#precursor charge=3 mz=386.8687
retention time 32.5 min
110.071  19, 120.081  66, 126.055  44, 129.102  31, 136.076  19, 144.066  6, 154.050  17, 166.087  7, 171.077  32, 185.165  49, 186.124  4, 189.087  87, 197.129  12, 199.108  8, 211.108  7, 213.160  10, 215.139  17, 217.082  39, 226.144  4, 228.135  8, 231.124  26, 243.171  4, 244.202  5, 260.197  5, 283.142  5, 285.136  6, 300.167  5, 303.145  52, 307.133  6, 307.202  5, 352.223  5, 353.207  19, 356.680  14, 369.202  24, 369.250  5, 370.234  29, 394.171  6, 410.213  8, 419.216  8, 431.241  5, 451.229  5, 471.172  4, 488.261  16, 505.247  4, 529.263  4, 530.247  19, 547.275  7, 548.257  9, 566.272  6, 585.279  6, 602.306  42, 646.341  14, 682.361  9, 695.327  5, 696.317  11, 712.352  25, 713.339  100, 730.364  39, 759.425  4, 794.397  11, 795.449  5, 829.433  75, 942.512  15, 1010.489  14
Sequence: SEIVQNGKHF
Match probability: 99%
Formula: C51H79N15O16
Explained intensity: 55%
Source protein: Fatty acid-binding protein, liver (FABP1, P07148)
Residues: 39-48
Residues the ladder does not order: S1-E2
Peak labels: y6-NH3 at 713.34, a2 at 189.09, y7 at 829.43, imm(F) at 120.08, y2 at 303.15, int IV-CO at 185.17, y5 at 602.31, y6 at 730.36, b2 at 217.08, imm(H) at 110.07, y4 at 488.26, y8 at 942.51, int IV at 213.16, int VQ at 228.14, y1 at 166.09, y2-H2O at 285.14, y5-NH3 at 585.28, int NGK at 300.17, y3 at 431.24, int GK at 186.12

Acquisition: The sample analysed here came from Homo sapiens. Experimental condition: material: primary tumor tissue (sigmoid colon); clinical group: colon adenocarcinoma; extract: HLA class I peptides (W6/32 immunoprecipitation). Prep note: protease digestion skipped. Run on Orbitrap Ascend.